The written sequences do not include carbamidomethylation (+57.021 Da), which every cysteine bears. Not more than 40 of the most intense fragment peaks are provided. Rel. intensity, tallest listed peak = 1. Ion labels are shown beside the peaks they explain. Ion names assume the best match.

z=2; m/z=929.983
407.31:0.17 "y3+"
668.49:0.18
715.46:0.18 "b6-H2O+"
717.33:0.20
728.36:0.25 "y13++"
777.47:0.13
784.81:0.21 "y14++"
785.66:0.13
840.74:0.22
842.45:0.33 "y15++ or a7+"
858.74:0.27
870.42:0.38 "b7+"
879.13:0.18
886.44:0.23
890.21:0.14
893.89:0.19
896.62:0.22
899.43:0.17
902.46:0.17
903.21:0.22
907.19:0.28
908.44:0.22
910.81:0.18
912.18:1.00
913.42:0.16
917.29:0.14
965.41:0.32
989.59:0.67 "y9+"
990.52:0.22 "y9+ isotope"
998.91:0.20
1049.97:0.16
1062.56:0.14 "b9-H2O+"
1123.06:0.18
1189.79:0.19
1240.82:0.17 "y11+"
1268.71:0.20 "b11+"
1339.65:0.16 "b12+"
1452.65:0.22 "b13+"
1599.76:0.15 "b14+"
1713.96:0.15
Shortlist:
1. [Formyl]-FDLSQNHPLGMAIFLK, 0.90
Formula: C86H131N21O23S | Theoretical neutral mass: 1857.9447 Da | Share of listed intensity explained: 37% | Bonds covered: 8 of 15 | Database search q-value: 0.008 | Source protein: Fatty acid synthase (FASN, P49327) | Neutral mass: 1857.951 Da | Order taken from the database: F1-D2, S4-Q5, N6-H7, P8-M11, L15-K16

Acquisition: Sample source (organism): Homo sapiens. The sample: material: cells; genotype: Flag-p62 K264Q (acetylation-mimic) expression; treatment: pull-down bait Flag-p62-K264Q; extract: Flag-M2 affinity purification. The peptides come from proteins digested with trypsin. MS instrument: LTQ Orbitrap Elite | fragmentation: CID. Fragments were measured at unit resolution, so match them within 0.5 m/z.